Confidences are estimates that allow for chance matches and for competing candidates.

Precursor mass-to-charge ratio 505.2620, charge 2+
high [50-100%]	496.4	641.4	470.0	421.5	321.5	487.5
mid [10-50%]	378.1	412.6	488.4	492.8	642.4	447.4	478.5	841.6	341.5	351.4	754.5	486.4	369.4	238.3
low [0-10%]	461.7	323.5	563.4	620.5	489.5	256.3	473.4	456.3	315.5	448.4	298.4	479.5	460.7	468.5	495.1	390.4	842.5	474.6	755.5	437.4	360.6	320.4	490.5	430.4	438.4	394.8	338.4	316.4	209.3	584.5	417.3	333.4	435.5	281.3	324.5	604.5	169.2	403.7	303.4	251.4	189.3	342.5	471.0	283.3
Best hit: APSIHGGSGGR[Methyl], probability 0.99
PTMs: methylation on R11; Formula: C41H68N16O14; Calculated monoisotopic mass: 1008.5101 Da; Intensity explained: 67%; Bond coverage: 8 of 10; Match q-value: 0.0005; Source protein: Keratin, type I cytoskeletal 19 (KRT19, P08727); Location: 33-43; Species: Homo sapiens; Order taken from the database: H5-G6
Ion assignments: 169.2 b2, 189.3 y1, 238.3 b3-H2O, 256.3 b3, 303.4 y3, 321.5 y7^2+, 341.5 a4, 351.4 b4-H2O, 369.4 b4, 378.1 y8^2+, 390.4 y4, 421.5 y9^2+, 430.4 y5-NH3, 447.4 y5, 448.4 y5 M+1, 470.0 y10^2+, 486.4 y6-H2O, 496.4 precursor-H2O^2+, 563.4 b6, 620.5 b7, 641.4 y7, 642.4 y7 M+1, 754.5 y8, 755.5 y8 M+1, 841.6 y9, 842.5 y9 M+1

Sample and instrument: The sample was obtained from Homo sapiens. The study maps monomethyl-arginine and asymmetric dimethyl-arginine sites at proteome level in colorectal cancer tissue. Tissue extracts from 10 patients with stage II and III disease were pooled, digested, and methylarginine peptides were enriched with either an MMA or an ADMA motif antibody kit. Each enrichment was analysed by replicate injections. Recorded for this sample: material: colon tumour tissue, pooled from 10 patients; clinical group: colorectal cancer stage II and III. Digested with trypsin. Instrument and fragmentation method: LTQ Orbitrap Velos, CID. The fragment scans are low resolution (about ±0.5 m/z).